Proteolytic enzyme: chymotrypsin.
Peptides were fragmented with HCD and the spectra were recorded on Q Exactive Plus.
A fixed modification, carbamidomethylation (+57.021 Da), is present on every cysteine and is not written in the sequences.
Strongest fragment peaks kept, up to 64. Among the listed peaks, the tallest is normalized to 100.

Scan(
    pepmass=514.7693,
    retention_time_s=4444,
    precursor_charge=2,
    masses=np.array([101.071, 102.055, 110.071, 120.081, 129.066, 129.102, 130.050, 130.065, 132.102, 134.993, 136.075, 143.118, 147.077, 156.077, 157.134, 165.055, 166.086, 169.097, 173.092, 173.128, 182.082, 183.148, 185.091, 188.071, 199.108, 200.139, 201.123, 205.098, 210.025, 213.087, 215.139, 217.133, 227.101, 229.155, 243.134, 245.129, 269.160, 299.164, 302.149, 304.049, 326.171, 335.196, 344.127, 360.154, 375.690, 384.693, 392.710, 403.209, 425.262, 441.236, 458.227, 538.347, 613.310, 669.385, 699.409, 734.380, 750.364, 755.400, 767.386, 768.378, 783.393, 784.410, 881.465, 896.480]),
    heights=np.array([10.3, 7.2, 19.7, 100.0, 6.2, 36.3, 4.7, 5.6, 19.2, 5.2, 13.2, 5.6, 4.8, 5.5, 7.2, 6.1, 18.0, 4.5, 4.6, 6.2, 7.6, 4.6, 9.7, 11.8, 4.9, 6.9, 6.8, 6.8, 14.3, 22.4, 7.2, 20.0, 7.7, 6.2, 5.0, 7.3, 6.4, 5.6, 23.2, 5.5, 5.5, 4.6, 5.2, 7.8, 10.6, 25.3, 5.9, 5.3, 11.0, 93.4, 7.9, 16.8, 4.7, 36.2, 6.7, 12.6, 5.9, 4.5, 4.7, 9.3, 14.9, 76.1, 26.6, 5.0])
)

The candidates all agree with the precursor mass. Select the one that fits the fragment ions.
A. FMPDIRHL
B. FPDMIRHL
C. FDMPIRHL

FPDMIRHL, listed as B. Matched b and y ions by option: 6 for A, 12 for B and 6 for C.

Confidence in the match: 99%
Annotation:
  120.08 F immonium
  441.24 y7++
  784.41 y6
  669.39 y5
  881.47 y7
  213.09 internal PD
  217.13 a2
  110.07 H immonium
  132.10 y1
  538.35 y4
  425.26 y3
  185.09 internal PD-CO
  360.15 b3
  245.13 b2
  269.16 y2
  392.71 y6++
  344.13 internal PDM
  767.39 y6-NH3
  613.31 internal PDMIR
  335.20 y5++